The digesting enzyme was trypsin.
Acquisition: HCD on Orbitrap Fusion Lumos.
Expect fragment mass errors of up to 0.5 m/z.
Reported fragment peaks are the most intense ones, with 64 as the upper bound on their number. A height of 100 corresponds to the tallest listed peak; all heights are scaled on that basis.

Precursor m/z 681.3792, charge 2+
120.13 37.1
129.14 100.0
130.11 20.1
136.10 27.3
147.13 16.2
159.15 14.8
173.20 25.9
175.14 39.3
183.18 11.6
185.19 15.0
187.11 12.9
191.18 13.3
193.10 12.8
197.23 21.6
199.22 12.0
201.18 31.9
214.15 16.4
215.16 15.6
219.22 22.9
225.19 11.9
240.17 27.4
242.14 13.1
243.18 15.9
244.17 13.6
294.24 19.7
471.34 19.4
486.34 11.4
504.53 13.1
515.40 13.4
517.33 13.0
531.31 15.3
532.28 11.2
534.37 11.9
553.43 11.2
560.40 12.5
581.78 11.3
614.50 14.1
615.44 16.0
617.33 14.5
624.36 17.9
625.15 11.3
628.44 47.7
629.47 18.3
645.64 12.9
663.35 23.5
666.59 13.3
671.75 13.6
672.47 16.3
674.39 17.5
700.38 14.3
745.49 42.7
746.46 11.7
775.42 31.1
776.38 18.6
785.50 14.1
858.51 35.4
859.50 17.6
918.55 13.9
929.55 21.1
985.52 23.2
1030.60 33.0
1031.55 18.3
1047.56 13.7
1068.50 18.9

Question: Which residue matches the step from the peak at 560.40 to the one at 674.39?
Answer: Gap of 113.99 observed, consistent with residue mass 114.04 for asparagine (N).

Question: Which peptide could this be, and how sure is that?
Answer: AFITALANGNTIR, probability 99%

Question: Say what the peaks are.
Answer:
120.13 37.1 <F immonium>
129.14 100.0 <none>
130.11 20.1 <none>
136.10 27.3 <none>
147.13 16.2 <none>
159.15 14.8 <none>
173.20 25.9 <none>
175.14 39.3 <y1>
183.18 11.6 <none>
185.19 15.0 <none>
187.11 12.9 <none>
191.18 13.3 <a2>
193.10 12.8 <none>
197.23 21.6 <none>
199.22 12.0 <none>
201.18 31.9 <b2-H2O>
214.15 16.4 <none>
215.16 15.6 <none>
219.22 22.9 <b2>
225.19 11.9 <none>
240.17 27.4 <none>
242.14 13.1 <none>
243.18 15.9 <none>
244.17 13.6 <none>
294.24 19.7 <none>
471.34 19.4 <none>
486.34 11.4 <b5-H2O or y4-NH3>
504.53 13.1 <none>
515.40 13.4 <none>
517.33 13.0 <none>
531.31 15.3 <none>
532.28 11.2 <none>
534.37 11.9 <none>
553.43 11.2 <none>
560.40 12.5 <y5>
581.78 11.3 <none>
614.50 14.1 <none>
615.44 16.0 <none>
617.33 14.5 <b6>
624.36 17.9 <none>
625.15 11.3 <none>
628.44 47.7 <none>
629.47 18.3 <none>
645.64 12.9 <none>
663.35 23.5 <none>
666.59 13.3 <none>
671.75 13.6 <none>
672.47 16.3 <p-H2O^2>
674.39 17.5 <y6>
700.38 14.3 <none>
745.49 42.7 <y7>
746.46 11.7 <y7+i>
775.42 31.1 <none>
776.38 18.6 <none>
785.50 14.1 <b8-NH3>
858.51 35.4 <y8>
859.50 17.6 <none>
918.55 13.9 <none>
929.55 21.1 <y9>
985.52 23.2 <none>
1030.60 33.0 <y10>
1031.55 18.3 <y10+i>
1047.56 13.7 <none>
1068.50 18.9 <none>

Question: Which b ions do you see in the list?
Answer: b2 and b6.

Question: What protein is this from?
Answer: Transducin beta-like protein 2 (A0A913WVC4), residues 165 to 177; it is shared, with other genes numbering 3.

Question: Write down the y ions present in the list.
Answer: y1, y5, y6, y7, y8, y9 and y10.

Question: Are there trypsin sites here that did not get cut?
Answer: The peptide contains none.